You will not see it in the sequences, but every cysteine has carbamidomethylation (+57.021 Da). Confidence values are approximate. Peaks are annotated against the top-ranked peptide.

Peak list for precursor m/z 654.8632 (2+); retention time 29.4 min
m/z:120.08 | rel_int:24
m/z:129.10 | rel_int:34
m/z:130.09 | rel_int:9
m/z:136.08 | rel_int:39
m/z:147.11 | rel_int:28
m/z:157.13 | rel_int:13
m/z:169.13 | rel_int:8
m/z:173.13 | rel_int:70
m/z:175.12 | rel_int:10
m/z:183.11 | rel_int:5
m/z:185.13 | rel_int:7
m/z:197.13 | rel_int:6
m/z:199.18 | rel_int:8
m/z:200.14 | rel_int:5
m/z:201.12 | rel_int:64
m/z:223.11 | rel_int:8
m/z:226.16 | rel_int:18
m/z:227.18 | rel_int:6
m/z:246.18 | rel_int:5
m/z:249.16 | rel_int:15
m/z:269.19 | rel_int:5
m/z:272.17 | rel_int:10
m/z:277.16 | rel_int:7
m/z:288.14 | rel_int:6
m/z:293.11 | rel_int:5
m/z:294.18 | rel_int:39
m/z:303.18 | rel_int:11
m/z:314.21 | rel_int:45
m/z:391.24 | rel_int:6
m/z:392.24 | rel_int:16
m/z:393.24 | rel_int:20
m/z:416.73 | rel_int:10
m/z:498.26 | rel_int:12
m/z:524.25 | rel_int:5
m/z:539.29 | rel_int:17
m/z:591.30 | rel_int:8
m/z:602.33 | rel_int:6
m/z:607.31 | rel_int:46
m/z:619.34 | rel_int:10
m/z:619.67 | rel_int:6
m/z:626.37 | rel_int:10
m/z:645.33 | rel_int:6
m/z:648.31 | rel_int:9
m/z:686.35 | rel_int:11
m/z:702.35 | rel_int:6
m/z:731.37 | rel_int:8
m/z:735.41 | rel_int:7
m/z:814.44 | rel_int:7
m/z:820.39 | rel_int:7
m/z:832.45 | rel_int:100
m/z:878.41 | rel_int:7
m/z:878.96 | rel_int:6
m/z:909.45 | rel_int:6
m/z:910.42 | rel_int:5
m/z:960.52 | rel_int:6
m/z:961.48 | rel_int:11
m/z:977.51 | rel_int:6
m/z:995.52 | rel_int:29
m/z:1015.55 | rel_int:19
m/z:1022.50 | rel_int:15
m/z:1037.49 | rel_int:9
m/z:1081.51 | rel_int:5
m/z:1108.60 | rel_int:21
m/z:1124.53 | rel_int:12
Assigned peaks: 120.08 (imm(F)); 129.10 (y1-H2O); 130.09 (y1-NH3); 136.08 (imm(Y)); 147.11 (y1); 173.13 (a2); 183.11 (b2-H2O); 199.18 (int. IL-CO); 201.12 (b2); 226.16 (int. PK); 227.18 (int. IL); 277.16 (y2-NH3); 294.18 (y2); 314.21 (b3); 391.24 (b7-H2O^2+); 416.73 (y7^2+); 498.26 (y8^2+); 539.29 (int. PKPTD); 607.31 (y5); 686.35 (int. PKPTDF); 735.41 (y6); 832.45 (y7); 977.51 (y8-H2O); 995.52 (y8); 1015.55 (b9); 1108.60 (y9)
Rank 1: SILYPKPTDFK
How sure: very high, 99%
Also possible: none close
Modified residues: none; Formula: C63H97N13O17; Intensity explained: 68%; Bonds covered: 7 of 10; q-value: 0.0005; From protein: Polyamine-transporting ATPase 13A3 (ATP13A3, Q9H7F0); Observed mass: 1307.712 Da

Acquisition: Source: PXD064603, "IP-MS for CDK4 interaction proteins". Sample organism: Homo sapiens. Recorded for this sample: strain: HEK-293T; material: cells; genotype: Flag empty vector; treatment: anti-Flag immunoprecipitation; time: 48 h after transfection; extract: Flag M2-agarose pull-down, SDS-PAGE. The peptides result from digestion with trypsin. The instrument in this experiment was Orbitrap Fusion Lumos; ions were fragmented by HCD.